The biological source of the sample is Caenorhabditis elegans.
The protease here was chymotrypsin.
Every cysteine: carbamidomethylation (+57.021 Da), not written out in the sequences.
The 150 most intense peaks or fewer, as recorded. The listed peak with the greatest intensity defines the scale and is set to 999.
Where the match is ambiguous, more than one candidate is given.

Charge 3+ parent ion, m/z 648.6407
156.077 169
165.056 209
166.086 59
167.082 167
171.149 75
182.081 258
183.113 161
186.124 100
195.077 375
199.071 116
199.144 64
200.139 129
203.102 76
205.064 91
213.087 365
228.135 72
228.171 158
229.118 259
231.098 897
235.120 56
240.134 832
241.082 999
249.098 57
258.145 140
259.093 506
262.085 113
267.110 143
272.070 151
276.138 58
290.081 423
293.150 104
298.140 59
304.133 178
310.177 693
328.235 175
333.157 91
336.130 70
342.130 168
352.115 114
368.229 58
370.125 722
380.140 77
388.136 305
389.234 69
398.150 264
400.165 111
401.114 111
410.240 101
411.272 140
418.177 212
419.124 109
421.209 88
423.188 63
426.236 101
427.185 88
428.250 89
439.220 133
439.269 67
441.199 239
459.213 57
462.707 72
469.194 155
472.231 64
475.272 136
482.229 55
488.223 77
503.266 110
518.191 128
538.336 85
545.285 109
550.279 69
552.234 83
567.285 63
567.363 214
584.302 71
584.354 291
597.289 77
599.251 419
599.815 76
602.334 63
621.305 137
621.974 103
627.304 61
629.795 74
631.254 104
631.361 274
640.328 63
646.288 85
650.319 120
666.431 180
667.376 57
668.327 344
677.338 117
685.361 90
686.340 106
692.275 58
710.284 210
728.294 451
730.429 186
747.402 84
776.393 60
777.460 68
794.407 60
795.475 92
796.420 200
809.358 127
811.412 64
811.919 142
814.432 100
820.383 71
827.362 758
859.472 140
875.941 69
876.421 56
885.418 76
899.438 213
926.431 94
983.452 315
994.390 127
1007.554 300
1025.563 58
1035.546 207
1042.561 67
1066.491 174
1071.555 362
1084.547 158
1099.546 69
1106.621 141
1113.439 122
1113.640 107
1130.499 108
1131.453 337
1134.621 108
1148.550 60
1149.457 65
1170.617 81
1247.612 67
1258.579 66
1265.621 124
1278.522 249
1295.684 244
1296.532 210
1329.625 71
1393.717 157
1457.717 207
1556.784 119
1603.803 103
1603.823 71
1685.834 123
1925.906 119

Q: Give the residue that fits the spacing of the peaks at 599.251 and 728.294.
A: The match is glutamate (E): gap 129.043, residue mass 129.043.

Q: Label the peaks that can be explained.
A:
y(1) +Y 182.08
y(2) +K 310.18
y(3) +E 439.22
y(4) +C 599.25
y(5) +E 728.29
y(6) +V 827.36
y(7) +V 926.43
y(8) +G 983.45
y(9) +M[Oxidation] 1130.50
y(10) +K 1258.58
y(10)++ 629.80
y(11) +A 1329.63
y(12) +K 1457.72
y(13) +V 1556.78
y(14) +E 1685.83
b(2) +EE 259.09
b(3) +E 388.14
b(6) +VKA 686.34
b(7) +K 814.43
y(2)-NH3 293.15
y(3)-H2O 421.21
y(5)-H2O 710.28
y(6)-H2O 809.36
y(9)-CH4SO 1066.49
y(11)-CH4SO 1265.62
y(12)-CH4SO 1393.72
b(2)-H2O 241.08
b(3)-H2O 370.13
b(4)-H2O 469.19
b(5)-H2O 597.29
b(6)-H2O 668.33
b(7)-H2O 796.42
b(8)-H2O++ 472.23
b(10)-H2O 1099.55
b(10)-H2O++ 550.28
b(11)-H2O++ 599.82
a(2) 231.10
int. VV-CO 171.15
int. VV 199.14
int. KA 200.14
int. M[Oxidation]G 205.06
int. VK 228.17
int. EV 229.12
int. EK-H2O 240.13
int. EK 258.15
int. EC-CO 262.09
int. EC-H2O 272.07
int. KM[Oxidation] 276.14
int. EC 290.08
int. M[Oxidation]GV 304.13
int. KAK 328.24
int. CEK-H2O 400.17
int. ECE-H2O 401.11
int. CEK 418.18
int. ECE 419.12
int. EVKA 428.25
int. KAKM[Oxidation] 475.27
int. VECE 518.19

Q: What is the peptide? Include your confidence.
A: EEEVKAKM[Oxidation]GVVECEKY
Estimated confidence: confident
Could also be: none

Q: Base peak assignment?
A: The peak at m/z 241.082 belongs to b(2)-H2O, i.e. the first 2 residues (EE), charge 1+ after loss of water.

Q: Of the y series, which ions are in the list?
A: y1, y2, y3, y4, y5, y6, y7, y8, y9, y10, y11, y12, y13 and y14.

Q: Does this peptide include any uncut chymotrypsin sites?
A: No site was missed.

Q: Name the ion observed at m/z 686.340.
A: What appears at m/z 686.340 is b(6), namely the first 6 residues (EEEVKA), charge 1+.